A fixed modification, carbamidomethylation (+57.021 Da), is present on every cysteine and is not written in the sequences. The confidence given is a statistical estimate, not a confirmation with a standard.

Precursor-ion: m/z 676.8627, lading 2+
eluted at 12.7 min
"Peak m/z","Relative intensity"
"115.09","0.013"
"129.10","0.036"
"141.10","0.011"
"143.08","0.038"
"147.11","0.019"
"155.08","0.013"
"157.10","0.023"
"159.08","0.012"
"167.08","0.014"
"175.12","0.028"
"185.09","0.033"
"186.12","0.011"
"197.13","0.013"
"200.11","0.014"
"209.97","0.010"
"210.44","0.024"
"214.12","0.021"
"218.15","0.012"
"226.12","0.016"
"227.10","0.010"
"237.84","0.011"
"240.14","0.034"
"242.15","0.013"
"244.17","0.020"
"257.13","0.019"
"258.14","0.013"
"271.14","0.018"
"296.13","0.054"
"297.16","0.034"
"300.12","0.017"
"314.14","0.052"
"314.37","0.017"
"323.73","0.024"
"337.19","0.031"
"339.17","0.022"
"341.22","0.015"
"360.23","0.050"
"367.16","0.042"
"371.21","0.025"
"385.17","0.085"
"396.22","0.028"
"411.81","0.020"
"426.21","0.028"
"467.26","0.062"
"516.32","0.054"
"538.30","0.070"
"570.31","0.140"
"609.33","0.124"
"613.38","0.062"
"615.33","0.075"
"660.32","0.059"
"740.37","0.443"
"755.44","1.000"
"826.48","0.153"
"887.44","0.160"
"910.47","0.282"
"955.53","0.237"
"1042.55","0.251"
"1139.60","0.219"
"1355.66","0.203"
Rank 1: AAAPSEAPAAGVAAAK
Estimated probability: 0.99
Modified residues: none
Chemical formula: C58H97N17O20
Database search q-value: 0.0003
Stretches of unproven order: P8-A10, G11-V12
Fragment ions: [(115.09, "a2+"), (129.10, "y1-H2O+"), (143.08, "b2+"), (147.11, "y1+"), (157.10, "internal GV"), (167.08, "internal PS-H2O"), (185.09, "internal PS"), (186.12, "a3+"), (200.11, "internal AAG"), (214.12, "b3+"), (218.15, "y2+"), (240.14, "internal AAP"), (242.15, "internal VAA"), (296.13, "internal PSE-H2O"), (297.16, "internal PAAG"), (314.14, "internal PSE"), (360.23, "y4+"), (385.17, "internal APSE"), (396.22, "internal PAAGV"), (467.26, "internal PAAGVA"), (516.32, "y6+"), (570.31, "y13++"), (755.44, "y9+"), (826.48, "y10+"), (955.53, "y11+"), (1042.55, "y12+"), (1139.60, "y13+")]

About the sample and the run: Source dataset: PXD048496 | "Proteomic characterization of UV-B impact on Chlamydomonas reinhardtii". The sample was sourced from Chlamydomonas reinhardtii. The sample: material: cells, membrane-enriched pellet; treatment: control (UV-B blocked); time: 16 h; medium: High Salt Medium. Proteins were digested with trypsin. The instrument was Q Exactive HF.